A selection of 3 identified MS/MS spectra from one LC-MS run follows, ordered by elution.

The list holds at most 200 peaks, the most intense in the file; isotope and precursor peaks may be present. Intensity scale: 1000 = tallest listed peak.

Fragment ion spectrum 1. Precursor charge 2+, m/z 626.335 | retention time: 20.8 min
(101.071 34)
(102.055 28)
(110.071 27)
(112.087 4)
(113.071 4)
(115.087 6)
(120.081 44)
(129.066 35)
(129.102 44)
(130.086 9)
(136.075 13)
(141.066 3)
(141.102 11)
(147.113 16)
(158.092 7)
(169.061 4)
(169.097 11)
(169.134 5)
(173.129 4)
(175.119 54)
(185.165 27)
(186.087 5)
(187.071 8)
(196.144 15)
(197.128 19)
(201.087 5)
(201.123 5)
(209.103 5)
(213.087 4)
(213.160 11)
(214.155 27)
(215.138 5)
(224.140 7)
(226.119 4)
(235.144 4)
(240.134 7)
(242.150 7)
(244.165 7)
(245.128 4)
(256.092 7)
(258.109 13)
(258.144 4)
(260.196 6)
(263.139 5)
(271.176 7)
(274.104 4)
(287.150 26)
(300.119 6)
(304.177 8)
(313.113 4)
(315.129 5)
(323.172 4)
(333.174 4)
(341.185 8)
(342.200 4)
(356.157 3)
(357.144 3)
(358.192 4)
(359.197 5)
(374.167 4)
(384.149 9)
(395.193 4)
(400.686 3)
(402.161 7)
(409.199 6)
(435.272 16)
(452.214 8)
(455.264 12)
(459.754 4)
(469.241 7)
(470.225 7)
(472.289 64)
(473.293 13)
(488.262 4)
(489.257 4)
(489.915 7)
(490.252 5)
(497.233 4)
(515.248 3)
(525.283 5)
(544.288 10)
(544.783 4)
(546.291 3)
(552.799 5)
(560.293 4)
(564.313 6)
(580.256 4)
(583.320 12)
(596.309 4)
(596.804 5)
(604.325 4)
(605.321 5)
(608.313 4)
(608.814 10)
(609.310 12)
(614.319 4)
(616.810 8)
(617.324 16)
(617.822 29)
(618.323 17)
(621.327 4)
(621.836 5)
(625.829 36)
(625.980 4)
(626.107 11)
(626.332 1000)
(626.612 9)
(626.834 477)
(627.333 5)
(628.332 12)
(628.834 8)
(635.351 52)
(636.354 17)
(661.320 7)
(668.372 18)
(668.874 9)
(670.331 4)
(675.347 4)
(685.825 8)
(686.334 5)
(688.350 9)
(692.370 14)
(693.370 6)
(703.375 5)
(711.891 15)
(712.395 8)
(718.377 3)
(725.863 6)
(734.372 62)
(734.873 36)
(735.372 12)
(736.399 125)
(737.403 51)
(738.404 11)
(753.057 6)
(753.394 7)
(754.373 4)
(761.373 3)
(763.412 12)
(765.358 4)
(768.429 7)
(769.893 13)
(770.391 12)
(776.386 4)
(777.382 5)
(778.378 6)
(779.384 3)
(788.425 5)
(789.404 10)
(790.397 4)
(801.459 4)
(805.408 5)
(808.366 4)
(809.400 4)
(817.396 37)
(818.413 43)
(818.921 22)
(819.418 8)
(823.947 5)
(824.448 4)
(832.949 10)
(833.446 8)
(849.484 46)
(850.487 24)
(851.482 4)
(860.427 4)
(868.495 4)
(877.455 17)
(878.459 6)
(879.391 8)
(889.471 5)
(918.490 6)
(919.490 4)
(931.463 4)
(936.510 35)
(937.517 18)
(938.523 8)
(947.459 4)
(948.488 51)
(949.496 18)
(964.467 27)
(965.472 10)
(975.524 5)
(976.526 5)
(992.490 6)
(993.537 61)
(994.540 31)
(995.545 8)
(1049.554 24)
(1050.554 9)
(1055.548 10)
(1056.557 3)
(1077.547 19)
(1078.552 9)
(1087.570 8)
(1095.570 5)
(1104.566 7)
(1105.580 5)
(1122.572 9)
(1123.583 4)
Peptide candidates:
#1 FRANAQEFIR [very high]
Ions assigned:
  101.071 immonium Q
  102.055 immonium E
  112.087 immonium R-NH3
  120.081 immonium F
  158.092 y1-NH3
  175.119 y1
  271.176 y2-NH3
  287.150 b2-NH3
  304.177 b2
  358.192 b3-NH3
  400.686 b7-NH3(2+)
  409.199 b7(2+)
  435.272 y3
  489.257 b4
  544.288 y9-NH3(2+)
  552.799 y9(2+)
  560.293 b5
  564.313 y4
  617.324 precursor-H2O(2+)
  617.822 precursor-NH3(2+)
  618.323 precursor-NH3(2+)+i
  626.332 precursor(2+)
  626.834 precursor(2+)+i
  627.333 precursor(2+)+2i
  675.347 y5-NH3
  688.350 b6
  692.370 y5
  693.370 y5+i
  763.412 y6
  789.404 a7
  817.396 b7
  860.427 y7-NH3
  877.455 y7
  878.459 y7+i
  931.463 y8-NH3
  948.488 y8
  949.496 y8+i
  964.467 b8
  965.472 b8+i
  1049.554 a9
  1050.554 a9+i
  1077.547 b9
  1078.552 b9+i
  1087.570 y9-NH3

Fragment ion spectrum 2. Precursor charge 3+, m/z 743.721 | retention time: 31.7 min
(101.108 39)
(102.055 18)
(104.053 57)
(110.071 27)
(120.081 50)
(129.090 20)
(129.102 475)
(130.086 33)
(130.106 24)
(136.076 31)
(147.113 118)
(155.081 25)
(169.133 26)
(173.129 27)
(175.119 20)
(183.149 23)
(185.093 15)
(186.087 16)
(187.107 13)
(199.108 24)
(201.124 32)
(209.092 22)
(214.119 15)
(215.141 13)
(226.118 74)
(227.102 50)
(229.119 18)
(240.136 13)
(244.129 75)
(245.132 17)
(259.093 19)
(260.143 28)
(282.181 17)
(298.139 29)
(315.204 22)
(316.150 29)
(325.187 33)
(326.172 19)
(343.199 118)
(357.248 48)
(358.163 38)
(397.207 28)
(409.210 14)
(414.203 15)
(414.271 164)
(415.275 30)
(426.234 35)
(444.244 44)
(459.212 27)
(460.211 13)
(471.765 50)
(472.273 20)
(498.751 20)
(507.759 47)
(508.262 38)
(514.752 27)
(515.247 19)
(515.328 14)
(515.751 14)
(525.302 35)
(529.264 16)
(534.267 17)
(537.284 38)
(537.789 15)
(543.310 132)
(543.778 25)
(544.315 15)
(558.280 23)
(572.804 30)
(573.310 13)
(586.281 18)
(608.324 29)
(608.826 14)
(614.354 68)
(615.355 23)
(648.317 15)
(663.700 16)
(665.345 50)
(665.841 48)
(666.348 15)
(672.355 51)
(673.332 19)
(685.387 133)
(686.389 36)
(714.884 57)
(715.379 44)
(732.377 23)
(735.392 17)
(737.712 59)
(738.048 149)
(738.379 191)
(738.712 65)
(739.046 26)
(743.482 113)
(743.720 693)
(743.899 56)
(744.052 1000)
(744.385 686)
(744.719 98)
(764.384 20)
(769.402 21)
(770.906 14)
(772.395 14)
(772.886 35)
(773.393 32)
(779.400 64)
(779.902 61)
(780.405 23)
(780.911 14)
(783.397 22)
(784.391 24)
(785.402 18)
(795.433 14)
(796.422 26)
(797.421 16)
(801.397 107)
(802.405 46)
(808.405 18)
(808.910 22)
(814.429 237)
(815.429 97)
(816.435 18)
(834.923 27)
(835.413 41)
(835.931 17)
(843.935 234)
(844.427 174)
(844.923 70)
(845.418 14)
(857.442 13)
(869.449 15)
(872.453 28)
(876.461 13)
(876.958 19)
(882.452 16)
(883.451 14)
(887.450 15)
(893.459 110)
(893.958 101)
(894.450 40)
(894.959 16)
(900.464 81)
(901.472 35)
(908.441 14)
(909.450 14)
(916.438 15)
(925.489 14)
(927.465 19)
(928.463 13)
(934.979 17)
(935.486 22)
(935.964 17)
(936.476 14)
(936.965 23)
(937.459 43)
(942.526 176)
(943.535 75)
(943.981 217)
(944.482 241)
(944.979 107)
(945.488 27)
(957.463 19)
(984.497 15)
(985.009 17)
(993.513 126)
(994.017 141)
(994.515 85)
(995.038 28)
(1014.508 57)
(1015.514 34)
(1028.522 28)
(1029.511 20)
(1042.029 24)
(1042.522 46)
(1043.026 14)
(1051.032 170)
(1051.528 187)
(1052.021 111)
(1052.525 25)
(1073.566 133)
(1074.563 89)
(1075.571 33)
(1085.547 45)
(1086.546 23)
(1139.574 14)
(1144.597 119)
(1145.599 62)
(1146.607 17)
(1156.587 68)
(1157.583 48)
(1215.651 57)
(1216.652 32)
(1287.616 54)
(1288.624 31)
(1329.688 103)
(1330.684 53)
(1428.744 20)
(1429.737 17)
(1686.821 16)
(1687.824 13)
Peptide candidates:
#1 KDVTVEEVNAAMKEAAEGPLK [very high]
Ions assigned:
  101.108 a1
  102.055 immonium E
  104.053 immonium M
  129.102 y1-H2O
  130.086 y1-NH3
  130.106 y1-H2O+i
  147.113 y1
  155.081 internal-GP
  173.129 internal-VT-CO
  186.087 internal-NA
  201.124 internal-VT
  214.119 internal-VN
  226.118 b2-H2O
  227.102 b2-NH3
  229.119 internal-VE
  244.129 b2
  245.132 b2+i
  259.093 internal-EE
  260.143 internal-MK
  298.139 internal-DVT-H2O
  315.204 a3
  316.150 internal-DVT
  325.187 b3-H2O
  326.172 b3-NH3
  343.199 b3
  357.248 y3
  358.163 internal-VEE
  397.207 internal-EGPL
  414.271 y4
  415.275 y4+i
  426.234 b4-H2O
  444.244 b4
  471.765 y9(2+)
  498.751 b9-H2O(2+)
  507.759 b9(2+)
  508.262 b9(2+)+i
  525.302 b5-H2O
  534.267 b10-H2O(2+)
  537.284 y10(2+)
  537.789 y10(2+)+i
  543.310 b5
  544.315 b5+i
  572.804 y11(2+)
  573.310 y11(2+)+i
  608.324 y12(2+)
  608.826 y12(2+)+i
  614.354 y6
  615.355 y6+i
  665.345 y13(2+)
  665.841 y13(2+)+i
  666.348 y13(2+)+2i
  672.355 b6
  685.387 y7
  686.389 y7+i
  714.884 y14(2+)
  715.379 y14(2+)+i
  737.712 precursor-H2O(3+)
  738.048 precursor-NH3(3+)
  738.379 precursor-NH3(3+)+i
  738.712 precursor-NH3(3+)+2i
  739.046 precursor-NH3(3+)+3i
  743.720 precursor(3+)
  744.052 precursor(3+)+i
  744.385 precursor(3+)+2i
  744.719 precursor(3+)+3i
  772.886 b14(2+)
  773.393 b14(2+)+i
  779.400 y15(2+)
  779.902 y15(2+)+i
  780.405 y15(2+)+2i
  780.911 y15(2+)+3i
  783.397 b7-H2O
  796.422 y8-H2O
  797.421 y8-H2O+i
  801.397 b7
  802.405 b7+i
  808.405 b15(2+)
  808.910 b15(2+)+i
  814.429 y8
  815.429 y8+i
  816.435 y8+2i
  834.923 b16-H2O(2+)
  835.413 b16-NH3(2+)
  843.935 b16(2+)
  882.452 b8-H2O
  883.451 b8-H2O+i
  893.459 y17(2+)
  893.958 y17(2+)+i
  900.464 b8
  901.472 b8+i
  908.441 b17(2+)
  925.489 y9-NH3
  934.979 y18-H2O(2+)
  935.486 y18-H2O(2+)+i
  936.965 b18(2+)
  937.459 b18(2+)+i
  942.526 y9
  943.535 y9+i
  943.981 y18(2+)
  944.482 y18(2+)+i
  944.979 y18(2+)+2i
  945.488 y18(2+)+3i
  984.497 y19-H2O(2+)
  993.513 y19(2+)
  994.017 y19(2+)+i
  994.515 y19(2+)+2i
  1014.508 b9
  1015.514 b9+i
  1042.029 b20(2+)
  1042.522 y20-NH3(2+)
  1043.026 y20-NH3(2+)+i
  1051.032 y20(2+)
  1051.528 y20(2+)+i
  1052.021 y20(2+)+2i
  1052.525 y20(2+)+3i
  1073.566 y10
  1074.563 y10+i
  1075.571 y10+2i
  1085.547 b10
  1086.546 b10+i
  1139.574 b11-NH3
  1144.597 y11
  1145.599 y11+i
  1146.607 y11+2i
  1156.587 b11
  1157.583 b11+i
  1215.651 y12
  1216.652 y12+i
  1287.616 b12
  1288.624 b12+i
  1329.688 y13
  1330.684 y13+i
  1428.744 y14
  1429.737 y14+i
  1686.821 b16
  1687.824 b16+i

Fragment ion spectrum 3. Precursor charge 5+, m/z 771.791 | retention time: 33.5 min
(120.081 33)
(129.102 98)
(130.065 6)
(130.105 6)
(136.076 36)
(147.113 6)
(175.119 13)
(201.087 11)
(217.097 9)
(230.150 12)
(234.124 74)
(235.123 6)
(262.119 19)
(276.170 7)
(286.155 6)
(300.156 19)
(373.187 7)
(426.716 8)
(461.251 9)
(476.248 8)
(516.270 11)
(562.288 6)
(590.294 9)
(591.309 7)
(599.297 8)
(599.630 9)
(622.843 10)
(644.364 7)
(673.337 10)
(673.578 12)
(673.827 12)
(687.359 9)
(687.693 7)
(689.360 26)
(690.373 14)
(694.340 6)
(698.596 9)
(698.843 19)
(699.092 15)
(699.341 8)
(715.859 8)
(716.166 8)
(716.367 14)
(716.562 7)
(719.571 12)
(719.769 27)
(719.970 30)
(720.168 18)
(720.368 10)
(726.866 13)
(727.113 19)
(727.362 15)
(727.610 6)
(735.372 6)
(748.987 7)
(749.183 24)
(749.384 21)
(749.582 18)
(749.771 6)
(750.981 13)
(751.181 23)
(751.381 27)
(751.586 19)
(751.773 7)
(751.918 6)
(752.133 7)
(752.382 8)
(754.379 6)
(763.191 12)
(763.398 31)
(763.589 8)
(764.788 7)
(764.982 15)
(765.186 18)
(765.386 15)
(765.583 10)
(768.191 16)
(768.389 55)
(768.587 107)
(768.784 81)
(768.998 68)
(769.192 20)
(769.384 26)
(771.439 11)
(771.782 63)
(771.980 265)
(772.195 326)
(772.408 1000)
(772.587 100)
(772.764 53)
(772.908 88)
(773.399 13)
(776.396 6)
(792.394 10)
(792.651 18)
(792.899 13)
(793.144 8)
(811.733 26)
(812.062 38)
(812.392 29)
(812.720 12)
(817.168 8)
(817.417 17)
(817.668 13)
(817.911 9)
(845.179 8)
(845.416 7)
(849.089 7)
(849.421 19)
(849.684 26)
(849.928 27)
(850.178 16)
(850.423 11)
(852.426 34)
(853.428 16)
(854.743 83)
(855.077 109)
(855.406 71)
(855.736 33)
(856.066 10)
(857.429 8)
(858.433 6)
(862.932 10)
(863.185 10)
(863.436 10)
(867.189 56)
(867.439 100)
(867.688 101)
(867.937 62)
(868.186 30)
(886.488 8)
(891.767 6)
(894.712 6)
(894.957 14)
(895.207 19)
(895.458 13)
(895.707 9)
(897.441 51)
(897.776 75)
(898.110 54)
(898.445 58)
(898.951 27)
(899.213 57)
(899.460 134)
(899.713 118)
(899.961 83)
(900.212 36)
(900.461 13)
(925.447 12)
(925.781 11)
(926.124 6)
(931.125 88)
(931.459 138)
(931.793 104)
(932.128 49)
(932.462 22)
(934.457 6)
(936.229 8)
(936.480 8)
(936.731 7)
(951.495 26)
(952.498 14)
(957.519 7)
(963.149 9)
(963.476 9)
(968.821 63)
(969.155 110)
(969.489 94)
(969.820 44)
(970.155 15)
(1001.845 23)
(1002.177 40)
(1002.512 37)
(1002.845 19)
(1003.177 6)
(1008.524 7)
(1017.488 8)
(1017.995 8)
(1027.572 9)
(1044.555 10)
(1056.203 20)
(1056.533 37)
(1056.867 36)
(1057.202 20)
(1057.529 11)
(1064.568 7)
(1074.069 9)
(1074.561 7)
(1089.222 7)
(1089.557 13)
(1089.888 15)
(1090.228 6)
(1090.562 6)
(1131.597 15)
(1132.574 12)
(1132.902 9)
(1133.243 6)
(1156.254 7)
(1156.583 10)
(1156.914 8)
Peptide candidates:
#1 NFKAEVYVLTKEEGGRHTPFFNNYRPQFYFR [very high]
Ions assigned:
  120.081 immonium F
  136.076 immonium Y
  175.119 y1
  234.124 a2
  262.119 b2
  300.156 internal-AEV
  373.187 b3-NH3
  426.716 b7(2+)
  461.251 b4
  476.248 b8(2+)
  590.294 b5
  599.297 y13(3+)
  599.630 y13(3+)+i
  687.359 b18(3+)
  687.693 b18(3+)+i
  689.360 b6
  694.340 y10-NH3(2+)
  719.571 y29(5+)
  719.769 y29(5+)+i
  719.970 y29(5+)+2i
  720.168 y29(5+)+3i
  748.987 y30(5+)
  749.183 y30(5+)+i
  749.384 y30(5+)+2i
  749.582 y30(5+)+3i
  768.191 precursor-H2O(5+)
  768.389 precursor-NH3(5+)
  768.587 precursor-NH3(5+)+i
  768.784 precursor-NH3(5+)+2i
  776.396 b13(2+)
  811.733 y19(3+)
  812.062 y19(3+)+i
  812.392 y19(3+)+2i
  812.720 y19(3+)+3i
  849.928 y12(2+)
  850.423 y12(2+)+i
  852.426 b7
  853.428 b7+i
  854.743 y20(3+)
  855.077 y20(3+)+i
  855.406 y20(3+)+2i
  855.736 y20(3+)+3i
  857.429 y6
  858.433 y6+i
  897.441 y21(3+)
  897.776 y21(3+)+i
  898.110 y21(3+)+2i
  898.445 y21(3+)+3i
  931.125 y22(3+)
  931.459 y22(3+)+i
  931.793 y22(3+)+2i
  932.128 y22(3+)+3i
  934.457 b8-NH3
  951.495 b8
  952.498 b8+i
  968.821 y23(3+)
  969.155 y23(3+)+i
  969.489 y23(3+)+2i
  969.820 y23(3+)+3i
  1001.845 y24(3+)
  1002.177 y24(3+)+i
  1002.512 y24(3+)+2i
  1002.845 y24(3+)+3i
  1017.488 y15(2+)
  1017.995 y15(2+)+i
  1056.203 y25(3+)
  1056.533 y25(3+)+i
  1056.867 y25(3+)+2i
  1057.202 y25(3+)+3i
  1064.568 b9
  1089.222 y26(3+)
  1089.557 y26(3+)+i
  1089.888 y26(3+)+2i
  1090.228 y26(3+)+3i

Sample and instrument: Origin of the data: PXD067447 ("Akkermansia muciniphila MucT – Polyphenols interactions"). The biological source of the sample is Akkermansia muciniphila ATCC BAA-835. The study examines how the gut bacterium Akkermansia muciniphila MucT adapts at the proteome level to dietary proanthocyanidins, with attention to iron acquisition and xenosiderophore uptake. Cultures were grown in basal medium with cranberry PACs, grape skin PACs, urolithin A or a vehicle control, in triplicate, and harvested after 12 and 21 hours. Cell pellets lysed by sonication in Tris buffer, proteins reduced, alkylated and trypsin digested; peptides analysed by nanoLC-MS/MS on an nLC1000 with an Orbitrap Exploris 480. Sample conditions: strain: MucT (ATCC BAA-835); material: cells; medium: basal medium; treatment: vehicle control; time: 21 h. The peptides come from proteins digested with trypsin. The mass spectrometer used was Orbitrap Exploris 480, with HCD as the fragmentation method.